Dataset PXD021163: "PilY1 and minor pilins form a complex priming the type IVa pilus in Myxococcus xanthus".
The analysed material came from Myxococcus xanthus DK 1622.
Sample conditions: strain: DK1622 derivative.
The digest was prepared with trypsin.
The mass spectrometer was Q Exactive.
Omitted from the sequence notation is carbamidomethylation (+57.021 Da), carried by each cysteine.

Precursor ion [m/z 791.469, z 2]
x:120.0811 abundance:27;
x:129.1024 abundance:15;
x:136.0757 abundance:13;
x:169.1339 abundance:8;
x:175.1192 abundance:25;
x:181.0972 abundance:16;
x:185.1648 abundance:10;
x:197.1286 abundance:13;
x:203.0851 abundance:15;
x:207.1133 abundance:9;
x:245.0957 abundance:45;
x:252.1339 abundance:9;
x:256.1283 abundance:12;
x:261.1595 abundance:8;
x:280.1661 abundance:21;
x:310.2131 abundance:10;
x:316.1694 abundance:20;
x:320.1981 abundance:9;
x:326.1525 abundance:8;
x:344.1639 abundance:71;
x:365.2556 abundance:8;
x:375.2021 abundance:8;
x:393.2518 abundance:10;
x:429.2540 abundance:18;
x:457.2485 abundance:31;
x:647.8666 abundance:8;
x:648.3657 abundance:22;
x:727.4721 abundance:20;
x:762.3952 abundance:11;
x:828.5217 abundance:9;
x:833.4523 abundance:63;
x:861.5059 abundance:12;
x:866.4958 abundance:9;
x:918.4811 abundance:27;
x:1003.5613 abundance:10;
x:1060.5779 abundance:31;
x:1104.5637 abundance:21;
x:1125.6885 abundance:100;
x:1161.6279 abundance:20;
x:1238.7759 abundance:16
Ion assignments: {"y_1-H2O": 129.1024, "b_2-CH4SO": 181.0972, "b_2": 245.0957, "PTG internal": 256.1283, "b_3-CH4SO": 280.1661, "PVI internal": 310.2131, "a_3": 316.1694, "b_3-H2O": 326.1525, "b_3": 344.1639, "b_4-CH4SO": 393.2518, "a_4": 429.2540, "b_4": 457.2485, "y_7": 727.4721, "y_8": 828.5217, "y_11": 1125.6885, "y_12": 1238.7759}
Top candidate: M(ox)PVIPTVTPTGLVLK - 90%
Mods: oxidation on M1
Chemical formula: C73H128N16O20S
Calculated monoisotopic mass: 1580.9212 Da
Bonds covered: 5 of 14
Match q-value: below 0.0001
Protein: Iron-chelator utilization protein (MXAN_3639, Q1D697)
Protein positions: 66-80
Precursor neutral mass: 1580.923 Da
Stretches of unproven order: M1-P2, P5-V7, P9-K15